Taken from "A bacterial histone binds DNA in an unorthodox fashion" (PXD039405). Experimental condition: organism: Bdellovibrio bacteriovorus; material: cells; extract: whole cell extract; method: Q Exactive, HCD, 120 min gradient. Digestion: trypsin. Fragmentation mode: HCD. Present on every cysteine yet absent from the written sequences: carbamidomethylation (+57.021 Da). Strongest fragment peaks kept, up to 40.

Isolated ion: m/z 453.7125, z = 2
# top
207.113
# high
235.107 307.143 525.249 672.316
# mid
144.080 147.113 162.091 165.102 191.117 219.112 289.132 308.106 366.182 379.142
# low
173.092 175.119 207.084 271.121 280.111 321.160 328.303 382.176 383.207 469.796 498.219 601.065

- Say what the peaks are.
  [(147.113, "y1"), (191.117, "int(FA-CO)"), (207.113, "a2"), (219.112, "int(FA)"), (235.107, "b2"), (280.111, "int(FC-CO)"), (289.132, "y2-H2O"), (307.143, "y2"), (308.106, "int(FC)"), (366.182, "int(FFA)"), (379.142, "int(AFC)"), (382.176, "b3"), (525.249, "y4"), (672.316, "y5")]

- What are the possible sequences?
  SFFAFCK
Confidence: high, 95%
Could also be: none in contention

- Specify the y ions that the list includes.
  y1, y2, y4 and y5.

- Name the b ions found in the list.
  b2 and b3.

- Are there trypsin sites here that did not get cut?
  Missed cleavages: none.

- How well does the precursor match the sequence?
  Taking 453.7126 as the calculated m/z, the error equals -0.1 ppm.